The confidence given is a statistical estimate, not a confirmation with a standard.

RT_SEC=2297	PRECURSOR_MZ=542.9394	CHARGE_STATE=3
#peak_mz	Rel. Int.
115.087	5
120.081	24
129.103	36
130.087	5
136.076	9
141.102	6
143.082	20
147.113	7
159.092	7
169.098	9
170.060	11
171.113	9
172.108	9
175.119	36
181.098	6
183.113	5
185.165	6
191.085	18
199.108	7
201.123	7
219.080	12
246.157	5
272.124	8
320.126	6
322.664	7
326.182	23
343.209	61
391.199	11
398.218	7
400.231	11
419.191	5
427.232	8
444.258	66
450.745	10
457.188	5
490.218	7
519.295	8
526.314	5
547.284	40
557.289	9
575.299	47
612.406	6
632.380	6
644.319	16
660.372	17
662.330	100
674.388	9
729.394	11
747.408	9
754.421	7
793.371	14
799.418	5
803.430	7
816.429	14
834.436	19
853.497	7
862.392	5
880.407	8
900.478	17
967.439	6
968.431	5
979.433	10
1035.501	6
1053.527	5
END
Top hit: KFDGVLSSMSMTPAR, 99%
Modifications: none
Error: +3.6 ppm
Share of listed intensity explained: 74%
Bond coverage: 11 of 14
Observed mass: 1625.796 Da
Stretches of unproven order: K1-D3, G4-V5
Assigned peaks: 120.081 imm F, 141.102 int(PA-CO), 169.098 int(PA), 171.113 int(TP-CO), 172.108 y3²⁺, 175.119 y1, 181.098 int(TP-H2O), 183.113 int(LS-H2O), 191.085 int(SM-CO), 199.108 int(TP), 201.123 int(LS), 219.080 int(SM), 246.157 y2, 272.124 int(DGV), 320.126 int(FDG), 322.664 y6-H2O²⁺, 326.182 y3-NH3, 343.209 y3, 391.199 b3, 419.191 int(FDGV), 427.232 y4-NH3, 444.258 y4, 519.295 a5, 547.284 b5, 557.289 y5-H2O, 575.299 y5, 632.380 a6, 644.319 y6-H2O, 660.372 b6, 662.330 y6, 729.394 b7-H2O, 747.408 b7, 793.371 y7, 816.429 b8-H2O, 834.436 b8, 862.392 y8-H2O, 880.407 y8, 967.439 y9

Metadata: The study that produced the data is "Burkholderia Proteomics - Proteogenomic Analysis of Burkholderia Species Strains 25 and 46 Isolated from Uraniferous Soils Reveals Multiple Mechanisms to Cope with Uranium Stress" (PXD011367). This one is from Burkholderia sp. H5.7(2011). Digestion: trypsin. The instrument used was Q Exactive.